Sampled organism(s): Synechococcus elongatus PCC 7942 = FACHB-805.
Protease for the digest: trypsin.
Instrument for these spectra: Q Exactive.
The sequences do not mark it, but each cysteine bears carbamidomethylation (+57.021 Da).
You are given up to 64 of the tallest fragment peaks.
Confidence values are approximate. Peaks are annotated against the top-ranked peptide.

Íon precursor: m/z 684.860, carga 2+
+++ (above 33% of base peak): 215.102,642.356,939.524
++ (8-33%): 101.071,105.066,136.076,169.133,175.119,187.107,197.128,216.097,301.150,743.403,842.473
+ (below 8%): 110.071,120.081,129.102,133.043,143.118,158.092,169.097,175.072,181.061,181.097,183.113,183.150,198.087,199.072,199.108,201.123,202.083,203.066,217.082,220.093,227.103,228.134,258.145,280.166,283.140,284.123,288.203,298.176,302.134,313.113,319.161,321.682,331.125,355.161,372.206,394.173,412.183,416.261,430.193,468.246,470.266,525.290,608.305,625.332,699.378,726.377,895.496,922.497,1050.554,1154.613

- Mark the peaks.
  101.071 [imm. Q], 158.092 [y1-NH3], 169.133 [int. PV-CO], 175.072 [int. DS-CO], 175.119 [y1], 181.097 [int. TP-H2O], 183.113 [int. VT-H2O], 187.107 [a2], 197.128 [int. PV], 198.087 [int. SQ-H2O], 199.108 [int. TP], 201.123 [int. VT], 203.066 [int. DS], 215.102 [b2], 216.097 [int. SQ], 227.103 [int. PE], 280.166 [int. PVT-H2O], 284.123 [b3-H2O], 288.203 [y2], 298.176 [int. PVT], 302.134 [b3], 313.113 [int. DSQ-H2O], 331.125 [int. DSQ], 355.161 [int. PEQ], 372.206 [y6(2+)], 412.183 [b4-H2O], 416.261 [y3], 430.193 [b4], 468.246 [int. PEQL], 470.266 [y8(2+)], 525.290 [y9-H2O(2+)], 608.305 [b6-H2O], 625.332 [y5-NH3], 642.356 [y5], 726.377 [y6-NH3], 743.403 [y6], 842.473 [y7], 922.497 [y8-NH3], 939.524 [y8], 1050.554 [y9-NH3], 1154.613 [y10]

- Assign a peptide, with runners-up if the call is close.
  VDSQPVTPEQLR (0.99)